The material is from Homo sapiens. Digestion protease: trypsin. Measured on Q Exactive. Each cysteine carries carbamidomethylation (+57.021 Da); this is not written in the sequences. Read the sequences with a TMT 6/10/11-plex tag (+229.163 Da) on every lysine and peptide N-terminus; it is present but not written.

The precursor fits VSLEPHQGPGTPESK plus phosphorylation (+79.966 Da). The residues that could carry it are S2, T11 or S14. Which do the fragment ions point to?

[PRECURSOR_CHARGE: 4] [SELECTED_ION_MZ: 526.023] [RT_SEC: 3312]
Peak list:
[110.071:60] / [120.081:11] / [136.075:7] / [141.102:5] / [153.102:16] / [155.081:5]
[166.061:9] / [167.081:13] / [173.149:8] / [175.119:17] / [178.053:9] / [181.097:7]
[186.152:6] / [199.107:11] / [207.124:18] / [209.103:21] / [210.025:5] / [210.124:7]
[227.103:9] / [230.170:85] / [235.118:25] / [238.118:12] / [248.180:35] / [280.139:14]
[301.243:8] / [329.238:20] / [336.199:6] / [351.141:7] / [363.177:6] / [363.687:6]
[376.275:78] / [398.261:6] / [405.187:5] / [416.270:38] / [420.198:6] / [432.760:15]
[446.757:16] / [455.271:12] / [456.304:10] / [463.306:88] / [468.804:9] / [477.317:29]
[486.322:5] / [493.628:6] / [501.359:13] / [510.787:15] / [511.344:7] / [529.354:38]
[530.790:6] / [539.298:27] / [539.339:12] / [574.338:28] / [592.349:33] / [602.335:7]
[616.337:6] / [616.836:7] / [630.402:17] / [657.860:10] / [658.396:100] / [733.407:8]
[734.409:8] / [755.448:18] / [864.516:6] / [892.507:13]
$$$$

y2+ at 463.306 and y3+ at 592.349 can be explained by T11 but not by S14. Checked against b2+ at 416.270, b3+ at 529.354 and b4+ at 658.396: T11 fits, no fit for S2. Site: T11. Peptide: VSLEPHQGPGT[Phospho]PESK.

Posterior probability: 99%
Ions assigned: 110.071 H immonium, 155.081 GP internal, 199.107 EP-CO internal, 207.124 PH-CO internal, 227.103 EP internal, 230.170 intact tag, 235.118 PH internal, 301.243 a1+, 329.238 b1+, 336.199 y4-H2O++, 363.177 PHQ internal, 376.275 y1+, 398.261 b2-H2O+, 416.270 b2+, 420.198 PHQG internal, 446.757 b6++, 463.306 y2+, 501.359 a3+, 510.787 b7++, 511.344 b3-H2O+, 529.354 b3+, 530.790 b8-NH3++, 539.298 b8++, 574.338 y3-H2O+, 592.349 y3+, 616.337 b10++, 616.836 b10++ isotope, 630.402 a4+, 658.396 b4+, 755.448 b5+, 864.516 a6+, 892.507 b6+